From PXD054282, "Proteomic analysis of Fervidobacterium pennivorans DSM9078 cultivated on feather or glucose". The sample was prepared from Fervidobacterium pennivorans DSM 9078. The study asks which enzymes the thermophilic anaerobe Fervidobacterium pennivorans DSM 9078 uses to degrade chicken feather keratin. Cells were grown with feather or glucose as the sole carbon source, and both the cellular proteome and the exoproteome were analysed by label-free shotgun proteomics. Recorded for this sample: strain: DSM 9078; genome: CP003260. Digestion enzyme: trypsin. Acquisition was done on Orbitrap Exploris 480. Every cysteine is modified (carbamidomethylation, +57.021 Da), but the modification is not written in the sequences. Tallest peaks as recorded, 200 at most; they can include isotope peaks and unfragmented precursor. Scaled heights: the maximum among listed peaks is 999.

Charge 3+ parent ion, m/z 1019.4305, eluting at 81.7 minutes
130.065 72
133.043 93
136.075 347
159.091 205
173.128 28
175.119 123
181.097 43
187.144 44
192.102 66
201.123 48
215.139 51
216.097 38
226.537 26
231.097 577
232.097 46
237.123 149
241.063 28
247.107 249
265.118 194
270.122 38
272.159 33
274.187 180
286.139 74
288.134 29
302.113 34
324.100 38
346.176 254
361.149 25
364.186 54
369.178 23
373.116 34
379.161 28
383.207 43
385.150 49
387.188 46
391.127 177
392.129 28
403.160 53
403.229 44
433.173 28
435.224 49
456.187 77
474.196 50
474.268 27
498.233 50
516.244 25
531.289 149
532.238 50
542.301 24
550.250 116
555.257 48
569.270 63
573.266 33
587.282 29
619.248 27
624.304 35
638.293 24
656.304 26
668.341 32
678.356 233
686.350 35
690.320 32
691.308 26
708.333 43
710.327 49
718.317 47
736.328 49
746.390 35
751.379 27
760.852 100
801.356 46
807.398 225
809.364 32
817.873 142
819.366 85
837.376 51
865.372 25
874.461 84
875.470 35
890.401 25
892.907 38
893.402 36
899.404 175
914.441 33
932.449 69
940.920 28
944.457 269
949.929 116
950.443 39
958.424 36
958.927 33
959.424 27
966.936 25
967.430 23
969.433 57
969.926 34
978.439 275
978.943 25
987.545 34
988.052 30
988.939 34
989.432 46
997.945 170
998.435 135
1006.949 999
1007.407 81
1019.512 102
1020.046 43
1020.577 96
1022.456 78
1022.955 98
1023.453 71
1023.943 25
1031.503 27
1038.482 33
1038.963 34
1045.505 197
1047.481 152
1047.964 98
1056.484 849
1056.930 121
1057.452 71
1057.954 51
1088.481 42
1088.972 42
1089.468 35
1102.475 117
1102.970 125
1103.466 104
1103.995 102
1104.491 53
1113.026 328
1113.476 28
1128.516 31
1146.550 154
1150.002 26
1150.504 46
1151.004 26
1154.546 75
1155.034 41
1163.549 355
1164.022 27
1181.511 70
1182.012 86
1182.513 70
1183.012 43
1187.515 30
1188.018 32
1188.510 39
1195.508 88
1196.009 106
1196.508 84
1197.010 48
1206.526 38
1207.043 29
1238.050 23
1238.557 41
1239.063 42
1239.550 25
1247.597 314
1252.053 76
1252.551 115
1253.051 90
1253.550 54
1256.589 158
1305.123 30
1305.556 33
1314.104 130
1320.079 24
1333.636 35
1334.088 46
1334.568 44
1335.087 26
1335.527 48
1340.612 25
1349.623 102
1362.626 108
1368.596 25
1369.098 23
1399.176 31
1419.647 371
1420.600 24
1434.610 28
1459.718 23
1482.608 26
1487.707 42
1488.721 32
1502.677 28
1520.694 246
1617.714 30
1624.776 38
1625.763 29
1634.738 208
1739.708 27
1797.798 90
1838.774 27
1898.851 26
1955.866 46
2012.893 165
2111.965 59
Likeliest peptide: VMRPVYQPENCIHCMQCWLYCPD (confidence 95%)
Elemental formula: C131H194N36O37S6
Calculated monoisotopic mass: 3055.2730 Da
Precursor error: -1.1 ppm
Explained intensity: 19%
Backbone bonds with an ion: 12 of 22
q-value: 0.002
Organism: Fervidobacterium pennivorans
Neutral mass: 3055.270 Da
Stretches of unproven order: V1-R3, P4-Q7, P8-I12, P22-D23
Assignments:
* 133.043 = imm. C(cam)
* 136.075 = imm. Y
* 159.091 = imm. W
* 231.097 = y2
* 373.116 = y3-H2O
* 391.127 = y3
* 392.129 = y3 13C
* 874.461 = b7
* 875.470 = b7 13C
* 892.907 = b14^2+
* 893.402 = b14^2+ 13C
* 958.424 = b15^2+
* 958.927 = b15^2+ 13C
* 959.424 = b15^2+ 13C2
* 1022.456 = b16^2+
* 1022.955 = b16^2+ 13C
* 1023.453 = b16^2+ 13C2
* 1102.475 = b17^2+
* 1102.970 = b17^2+ 13C
* 1103.466 = b17^2+ 13C2
* 1195.508 = b18^2+
* 1196.009 = b18^2+ 13C
* 1196.508 = b18^2+ 13C2
* 1197.010 = b18^2+ 13C3
* 1252.053 = b19^2+
* 1252.551 = b19^2+ 13C
* 1253.051 = b19^2+ 13C2
* 1253.550 = b19^2+ 13C3
* 1335.527 = y20^2+
* 1459.718 = a12
* 1487.707 = b12
* 1488.721 = b12 13C
* 1624.776 = b13